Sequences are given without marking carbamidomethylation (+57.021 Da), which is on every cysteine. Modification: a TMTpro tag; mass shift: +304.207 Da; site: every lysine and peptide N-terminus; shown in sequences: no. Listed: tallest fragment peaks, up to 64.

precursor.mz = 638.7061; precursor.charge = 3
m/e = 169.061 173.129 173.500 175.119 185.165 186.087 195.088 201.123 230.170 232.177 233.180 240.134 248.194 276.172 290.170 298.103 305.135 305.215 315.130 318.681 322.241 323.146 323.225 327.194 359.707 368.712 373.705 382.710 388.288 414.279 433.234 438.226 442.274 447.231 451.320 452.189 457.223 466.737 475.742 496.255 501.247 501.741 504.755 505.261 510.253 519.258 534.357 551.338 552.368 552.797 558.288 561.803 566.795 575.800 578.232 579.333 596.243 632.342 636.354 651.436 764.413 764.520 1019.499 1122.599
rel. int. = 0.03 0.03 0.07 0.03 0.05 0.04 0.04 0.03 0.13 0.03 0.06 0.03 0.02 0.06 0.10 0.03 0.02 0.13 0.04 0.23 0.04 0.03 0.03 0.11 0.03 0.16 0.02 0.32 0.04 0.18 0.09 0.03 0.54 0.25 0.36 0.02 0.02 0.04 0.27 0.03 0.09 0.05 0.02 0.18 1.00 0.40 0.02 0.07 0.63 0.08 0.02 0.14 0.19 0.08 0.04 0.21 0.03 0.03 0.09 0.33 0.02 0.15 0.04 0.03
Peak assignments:
173.129 internal SI-CO
186.087 internal GQ
195.088 internal HG
201.123 internal SI
290.170 b2^2
305.215 intact tag
315.130 internal GQE
318.681 b3^2
323.146 internal HGQ
373.705 b4-H2O^2
382.710 b4^2
414.279 a1
438.226 b5-H2O^2
442.274 b1
447.231 b5^2
451.320 y1
452.189 internal HGQE
466.737 b6-H2O^2
475.742 b6^2
510.253 b7-H2O^2
519.258 b7^2
534.357 y2-H2O
551.338 a2
552.368 y2
566.795 b8-H2O^2
575.800 b8^2
579.333 b2
632.342 b9^2
636.354 b3
651.436 y3
764.413 b4
764.520 y4
1019.499 b7-H2O
Leading candidate: HHGQEGSILVTK - confident, 99%
PTMs: only the fixed ones
Theoretical neutral mass: 1913.0980 Da
Precursor error: -0.8 ppm
Bonds covered: 11 of 11
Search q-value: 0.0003
Observed mass: 1913.096 Da

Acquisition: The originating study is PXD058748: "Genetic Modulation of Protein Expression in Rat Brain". Organism: Rattus norvegicus. Experimental condition: material: whole brain. The digest was prepared with trypsin. MS/MS on Orbitrap Fusion, fragmentation by HCD.